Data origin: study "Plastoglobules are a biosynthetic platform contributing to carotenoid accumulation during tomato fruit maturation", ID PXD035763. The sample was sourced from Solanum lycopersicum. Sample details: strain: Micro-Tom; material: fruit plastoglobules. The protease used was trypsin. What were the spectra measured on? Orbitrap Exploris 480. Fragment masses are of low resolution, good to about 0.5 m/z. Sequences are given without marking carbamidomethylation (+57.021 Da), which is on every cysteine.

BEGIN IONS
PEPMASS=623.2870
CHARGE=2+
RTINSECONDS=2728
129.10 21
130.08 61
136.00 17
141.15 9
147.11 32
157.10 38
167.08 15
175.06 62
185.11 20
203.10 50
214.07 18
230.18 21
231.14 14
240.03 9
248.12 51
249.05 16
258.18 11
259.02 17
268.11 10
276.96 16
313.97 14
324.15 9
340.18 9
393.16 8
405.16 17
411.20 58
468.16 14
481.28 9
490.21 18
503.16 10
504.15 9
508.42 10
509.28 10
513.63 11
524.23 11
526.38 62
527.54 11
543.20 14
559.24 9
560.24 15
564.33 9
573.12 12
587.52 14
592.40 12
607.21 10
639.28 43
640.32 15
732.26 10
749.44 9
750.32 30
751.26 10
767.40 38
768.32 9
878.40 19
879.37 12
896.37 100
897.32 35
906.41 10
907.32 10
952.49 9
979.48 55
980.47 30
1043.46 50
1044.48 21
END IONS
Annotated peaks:
* 147.11 = y1 +K
* 248.12 = y2 +T
* 411.20 = y3 +Y
* 526.38 = y4 +D
* 639.28 = y5 +L
* 767.40 = y6 +Q
* 896.37 = y7 +E
* 1043.46 = y8 +M(ox)
* 203.10 = b2 +TT
* 607.21 = b5 +M(ox)EQ
* 129.10 = y1-H2O
* 130.08 = y1-NH3
* 230.18 = y2-H2O
* 393.16 = y3-H2O
* 750.32 = y6-NH3
* 878.40 = y7-H2O
* 185.11 = b2-H2O
* 175.06 = a2
* 136.00 = immonium Y
* 527.54 = y4 M+1
* 640.32 = y5 M+1
* 751.26 = y6-NH3 M+1
* 768.32 = y6 M+1
* 897.32 = y7 M+1
* 1044.48 = y8 M+1
Hits:
  TTM(ox)EQLDYTK 0.99
Chemical formula: C52H84N12O21S
Error: -0.0 ppm
Intensity explained: 61%
Bonds covered: 8 of 9
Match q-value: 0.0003
Protein match: Oleosin (LOC101259407, A0A3Q7J4T9)
Position in protein: 121-130
Organism: Solanum lycopersicum